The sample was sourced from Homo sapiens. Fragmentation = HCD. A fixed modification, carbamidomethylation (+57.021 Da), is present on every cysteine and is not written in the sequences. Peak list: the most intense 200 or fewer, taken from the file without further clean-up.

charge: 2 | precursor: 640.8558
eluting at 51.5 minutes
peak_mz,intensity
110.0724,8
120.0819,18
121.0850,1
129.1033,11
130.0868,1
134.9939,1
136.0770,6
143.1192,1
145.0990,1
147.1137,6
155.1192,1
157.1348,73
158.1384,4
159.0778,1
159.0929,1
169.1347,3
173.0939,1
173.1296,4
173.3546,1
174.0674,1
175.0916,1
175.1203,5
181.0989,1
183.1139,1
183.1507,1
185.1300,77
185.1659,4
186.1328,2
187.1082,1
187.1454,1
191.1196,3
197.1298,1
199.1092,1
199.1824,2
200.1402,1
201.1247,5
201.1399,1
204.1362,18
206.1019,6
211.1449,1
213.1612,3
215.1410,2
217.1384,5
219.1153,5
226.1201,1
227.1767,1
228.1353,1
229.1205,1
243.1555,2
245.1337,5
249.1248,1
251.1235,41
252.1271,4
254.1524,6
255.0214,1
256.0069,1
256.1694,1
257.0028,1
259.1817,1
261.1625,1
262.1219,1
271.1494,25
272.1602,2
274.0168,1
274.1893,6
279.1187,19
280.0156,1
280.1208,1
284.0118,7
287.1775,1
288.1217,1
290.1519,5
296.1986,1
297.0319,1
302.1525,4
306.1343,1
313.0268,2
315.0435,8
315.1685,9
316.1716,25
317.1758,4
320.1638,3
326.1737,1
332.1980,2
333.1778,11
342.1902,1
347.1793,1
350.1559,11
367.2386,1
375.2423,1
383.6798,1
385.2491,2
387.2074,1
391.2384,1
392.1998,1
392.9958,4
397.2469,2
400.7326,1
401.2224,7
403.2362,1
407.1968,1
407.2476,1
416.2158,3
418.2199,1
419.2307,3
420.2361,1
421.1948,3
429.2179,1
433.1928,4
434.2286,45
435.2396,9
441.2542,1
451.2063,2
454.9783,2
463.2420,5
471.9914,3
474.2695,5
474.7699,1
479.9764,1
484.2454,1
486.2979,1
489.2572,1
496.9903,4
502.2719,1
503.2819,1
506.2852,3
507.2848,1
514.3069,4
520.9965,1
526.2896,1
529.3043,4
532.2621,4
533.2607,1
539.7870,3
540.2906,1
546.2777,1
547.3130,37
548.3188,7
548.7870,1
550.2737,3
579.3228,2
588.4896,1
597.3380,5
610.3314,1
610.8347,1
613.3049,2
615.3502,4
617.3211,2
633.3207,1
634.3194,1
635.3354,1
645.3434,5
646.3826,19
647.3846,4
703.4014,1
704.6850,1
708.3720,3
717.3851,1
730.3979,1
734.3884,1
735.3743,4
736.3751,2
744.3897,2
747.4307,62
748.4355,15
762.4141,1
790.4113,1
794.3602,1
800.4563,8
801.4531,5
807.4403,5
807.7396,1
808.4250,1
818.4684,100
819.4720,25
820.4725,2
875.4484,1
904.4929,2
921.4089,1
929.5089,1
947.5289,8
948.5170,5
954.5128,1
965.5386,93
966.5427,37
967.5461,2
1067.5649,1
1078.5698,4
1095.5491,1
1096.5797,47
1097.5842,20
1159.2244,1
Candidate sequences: {"ALMFATVITEGK": "almost certain, 99%"}
Monoisotopic mass: 1279.6846 Da
Error: +9.7 ppm
Share of listed intensity explained: 79%
From protein: Radial spoke head 14 homolog (RSPH14, Q9UHP6)
Position in protein: 254-265
Organism: Homo sapiens
Order not shown by the fragments: A1-L2
Matched peaks: 120.08 imm. F, 121.09 imm. F M+1, 129.10 y1-H2O, 130.09 y1-NH3, 145.10 int. AT-CO, 147.11 y1, 157.13 a2, 158.14 a2 M+1, 173.09 int. AT, 173.13 int. TV-CO, 183.11 int. TV-H2O, 185.13 b2, 185.17 int. VI-CO, 186.13 b2 M+1, 187.11 y2-NH3, 187.15 int. IT-CO, 191.12 int. FA-CO, 197.13 int. IT-H2O, 201.12 int. TV, 204.14 y2, 213.16 int. VI, 215.14 int. IT, 217.14 int. LM-CO, 219.12 int. FA, 245.13 int. LM, 251.12 int. MF-CO, 252.13 int. MF-CO M+1, 254.15 int. ATV-H2O, 272.16 int. ATV, 279.12 int. MF, 280.12 int. MF M+1, 288.12 int. TEG, 302.15 int. FAT-H2O, 315.17 y3-H2O, 316.17 b3, 317.18 b3 M+1, 320.16 int. FAT, 333.18 y3, 350.16 int. MFA, 385.25 int. ATVI, 400.73 y8-H2O 2+, 401.22 y8-NH3 2+, 416.22 y4-H2O, 419.23 int. FATV, 420.24 int. FATV M+1, 434.23 y4, 451.21 int. MFAT, 463.24 b4, 474.27 y9-H2O 2+, 474.77 y9-H2O 2+ M+1, 529.30 y5-H2O, 539.79 y10-H2O 2+, 540.29 y10-H2O 2+ M+1, 547.31 y5, 548.32 y5 M+1, 617.32 b6-H2O, 646.38 y6, 647.38 y6 M+1, 730.40 y7-NH3, 747.43 y7, 748.44 y7 M+1, 800.46 y8-H2O, 801.45 y8-H2O M+1, 818.47 y8, 819.47 y8 M+1, 820.47 y8 M+2, 947.53 y9-H2O, 965.54 y9, 966.54 y9 M+1, 967.55 y9 M+2, 1078.57 y10-H2O, 1096.58 y10, 1097.58 y10 M+1